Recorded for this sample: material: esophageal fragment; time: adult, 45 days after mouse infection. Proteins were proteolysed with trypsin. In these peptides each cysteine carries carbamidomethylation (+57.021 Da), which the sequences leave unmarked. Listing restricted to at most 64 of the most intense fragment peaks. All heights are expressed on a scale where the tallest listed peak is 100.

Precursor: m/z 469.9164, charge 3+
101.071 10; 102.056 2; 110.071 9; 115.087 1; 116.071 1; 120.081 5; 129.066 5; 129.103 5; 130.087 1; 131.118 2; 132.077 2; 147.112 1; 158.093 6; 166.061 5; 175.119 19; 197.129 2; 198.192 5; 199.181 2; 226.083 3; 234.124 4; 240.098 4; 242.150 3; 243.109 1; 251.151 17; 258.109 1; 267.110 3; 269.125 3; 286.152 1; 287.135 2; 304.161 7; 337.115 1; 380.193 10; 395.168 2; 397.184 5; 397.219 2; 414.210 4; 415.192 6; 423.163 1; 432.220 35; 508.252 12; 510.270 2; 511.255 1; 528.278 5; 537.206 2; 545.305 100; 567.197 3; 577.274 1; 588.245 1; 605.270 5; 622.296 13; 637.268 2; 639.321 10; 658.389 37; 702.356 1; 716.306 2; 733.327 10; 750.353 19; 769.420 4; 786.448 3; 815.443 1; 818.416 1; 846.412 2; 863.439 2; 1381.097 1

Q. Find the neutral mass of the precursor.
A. 1406.727 Da, where the mass equals 3 times (m/z − 1.00728).

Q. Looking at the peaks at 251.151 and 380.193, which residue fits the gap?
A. The two peaks differ by 129.042; this matches glutamate (E), residue mass 129.043.

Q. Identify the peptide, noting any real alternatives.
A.
- IHEQNQLLQER, probability 99%

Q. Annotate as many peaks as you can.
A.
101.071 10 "imm Q"; 102.056 2 "imm E"; 110.071 9 "imm H"; 115.087 1 "unknown"; 116.071 1 "unknown"; 120.081 5 "unknown"; 129.066 5 "unknown"; 129.103 5 "unknown"; 130.087 1 "unknown"; 131.118 2 "unknown"; 132.077 2 "unknown"; 147.112 1 "unknown"; 158.093 6 "y1-NH3"; 166.061 5 "unknown"; 175.119 19 "y1"; 197.129 2 "unknown"; 198.192 5 "unknown"; 199.181 2 "unknown"; 226.083 3 "unknown"; 234.124 4 "unknown"; 240.098 4 "int EQ-H2O"; 242.150 3 "int QL"; 243.109 1 "int QN"; 251.151 17 "b2"; 258.109 1 "int EQ"; 267.110 3 "int HE"; 269.125 3 "unknown"; 286.152 1 "y2-H2O"; 287.135 2 "y2-NH3"; 304.161 7 "y2"; 337.115 1 "unknown"; 380.193 10 "b3"; 395.168 2 "int HEQ"; 397.184 5 "unknown"; 397.219 2 "unknown"; 414.210 4 "y3-H2O"; 415.192 6 "y3-NH3"; 423.163 1 "unknown"; 432.220 35 "y3"; 508.252 12 "b4"; 510.270 2 "unknown"; 511.255 1 "unknown"; 528.278 5 "y4-NH3"; 537.206 2 "unknown"; 545.305 100 "y4"; 567.197 3 "unknown"; 577.274 1 "unknown"; 588.245 1 "unknown"; 605.270 5 "b5-NH3"; 622.296 13 "b5"; 637.268 2 "unknown"; 639.321 10 "y10-NH3 2+"; 658.389 37 "y5"; 702.356 1 "unknown"; 716.306 2 "unknown"; 733.327 10 "b6-NH3"; 750.353 19 "b6"; 769.420 4 "y6-NH3"; 786.448 3 "y6"; 815.443 1 "unknown"; 818.416 1 "unknown"; 846.412 2 "b7-NH3"; 863.439 2 "b7"; 1381.097 1 "unknown"

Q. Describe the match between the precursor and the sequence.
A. The deviation from the calculated m/z of 469.9162 is +0.5 ppm.

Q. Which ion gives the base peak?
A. m/z 545.305 is due to y4, that is, the last 4 residues (LQER), charge 1+.

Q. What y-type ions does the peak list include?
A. y1, y2, y3, y4, y5 and y6.

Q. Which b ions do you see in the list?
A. b2, b3, b4, b5, b6 and b7.